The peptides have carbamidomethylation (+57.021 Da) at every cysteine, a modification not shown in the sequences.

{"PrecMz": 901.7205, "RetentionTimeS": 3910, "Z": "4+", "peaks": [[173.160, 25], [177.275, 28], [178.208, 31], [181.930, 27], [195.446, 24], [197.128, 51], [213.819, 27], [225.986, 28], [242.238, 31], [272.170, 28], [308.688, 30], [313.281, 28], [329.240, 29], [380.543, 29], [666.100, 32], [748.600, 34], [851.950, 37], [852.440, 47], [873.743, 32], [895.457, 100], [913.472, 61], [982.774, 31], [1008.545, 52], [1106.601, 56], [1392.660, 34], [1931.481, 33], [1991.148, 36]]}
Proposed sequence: DMATTVM[+15.9949]GQQISLPVIISPTGVQAVHPDGEVAVAR, long shot; DM[+15.9949]ATTVMGQQISLPVIISPTGVQAVHPDGEVAVAR, long shot
What each peak is (top candidate): y9 at 913.472 | y17++ at 851.950 | y18++ +S at 895.457 | y20++ +II at 1008.545 | y22++ +PV at 1106.601 | b13 at 1392.660

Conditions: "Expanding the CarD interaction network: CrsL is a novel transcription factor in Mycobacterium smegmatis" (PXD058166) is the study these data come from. Derived from Mycolicibacterium smegmatis. Sample details: material: cells; genotype: ApeB-FLAG; treatment: anhydrotetracycline induction; dose: 10 ng/mL anhydrotetracycline; time: stationary phase (24 h); medium: Middlebrook 7H9 with 0.2% glycerol and 0.05% Tween 80; extract: anti-FLAG immunoprecipitation eluate. Proteins were digested with trypsin. Acquired on Orbitrap Fusion Lumos with HCD.